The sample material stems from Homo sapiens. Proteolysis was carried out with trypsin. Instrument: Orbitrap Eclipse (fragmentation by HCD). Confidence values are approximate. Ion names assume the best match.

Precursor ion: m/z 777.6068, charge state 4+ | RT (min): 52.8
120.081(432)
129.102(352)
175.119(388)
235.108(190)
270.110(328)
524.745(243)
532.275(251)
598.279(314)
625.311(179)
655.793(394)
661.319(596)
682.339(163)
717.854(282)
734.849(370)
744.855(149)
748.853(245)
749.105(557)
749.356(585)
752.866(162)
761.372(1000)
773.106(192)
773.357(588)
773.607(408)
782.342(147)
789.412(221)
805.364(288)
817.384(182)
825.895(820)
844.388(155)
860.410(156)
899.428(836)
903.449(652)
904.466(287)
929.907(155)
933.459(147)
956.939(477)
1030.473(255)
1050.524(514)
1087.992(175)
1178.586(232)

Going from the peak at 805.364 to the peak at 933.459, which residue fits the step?
The gap amounts to 128.095; the matching residue is lysine (K) at residue mass 128.095.

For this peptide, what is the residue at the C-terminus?
Arginine [R].

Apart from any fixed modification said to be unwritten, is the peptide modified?
No, nothing to report.

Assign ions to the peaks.
y1 +R 175.119
y4 +EID 532.275
y5 +E 661.319
y6 +K 789.412
y7 +N 903.449
y8 +F 1050.524
y9 +Q 1178.586
y10^2 +A 625.311
y11^2 +N 682.339
y12^2 +A 717.854
y13^2 +S 761.372
y14^2 +E 825.895
y15^2 +F 899.428
y16^2 +D 956.939
y17^2 +F 1030.473
y18^2 +D 1087.992
y25^4 748.853
b3 +DGP 270.110
b7 805.364
b8 +K 933.459
b9^2 +D 524.745
b10^2 +F 598.279
b11^2 +D 655.793
b16^2 929.907
y13-NH3^2 752.866
y14-NH3^2 817.384
precursor-H2O^4 773.106
precursor-NH3^4 773.357
imm. F 120.081
y25^4 isotope 749.105
y25^4 2nd isotope 749.356
precursor-NH3^4 isotope 773.607

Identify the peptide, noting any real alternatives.
DGPMKFEKDFDFESANAQFNKEEIDR 0.99